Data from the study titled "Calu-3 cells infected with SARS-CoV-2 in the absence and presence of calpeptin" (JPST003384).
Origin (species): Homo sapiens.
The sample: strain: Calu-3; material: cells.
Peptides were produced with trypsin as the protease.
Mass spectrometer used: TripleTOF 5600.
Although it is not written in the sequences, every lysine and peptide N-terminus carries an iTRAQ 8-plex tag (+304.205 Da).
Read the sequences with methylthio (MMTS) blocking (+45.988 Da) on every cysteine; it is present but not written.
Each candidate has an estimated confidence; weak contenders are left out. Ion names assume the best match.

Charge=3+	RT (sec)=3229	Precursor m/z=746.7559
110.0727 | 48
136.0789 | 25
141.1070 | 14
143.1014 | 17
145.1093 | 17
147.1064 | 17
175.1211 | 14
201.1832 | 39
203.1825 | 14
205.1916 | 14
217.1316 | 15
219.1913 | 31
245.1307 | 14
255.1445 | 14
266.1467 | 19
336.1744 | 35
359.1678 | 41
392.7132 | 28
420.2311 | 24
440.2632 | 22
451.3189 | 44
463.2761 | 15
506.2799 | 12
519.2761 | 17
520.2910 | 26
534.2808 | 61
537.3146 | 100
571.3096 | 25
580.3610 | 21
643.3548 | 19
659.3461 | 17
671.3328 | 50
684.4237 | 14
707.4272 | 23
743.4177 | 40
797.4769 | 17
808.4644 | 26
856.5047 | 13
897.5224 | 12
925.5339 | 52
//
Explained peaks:
451.3189: y1
580.3610: y2
743.4177: y3
856.5047: y4
571.3096: b2
797.4769: b4
925.5339: b5
463.2761: b5²⁺
359.1678: internal PFN
110.0727: H immonium
Hits:
1. HELLQPFNVLYEK - 90%
Modifications: only the fixed ones; Molecular formula: C91[13C]14H164N24[15N]2O27; Calculated monoisotopic mass: 2237.2670 Da; Precursor error: -9.4 ppm; Explained intensity: 30%; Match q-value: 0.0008; Protein: Proliferation-associated protein 2G4 (PA2G4, Q9UQ80); Neutral mass: 2237.246 Da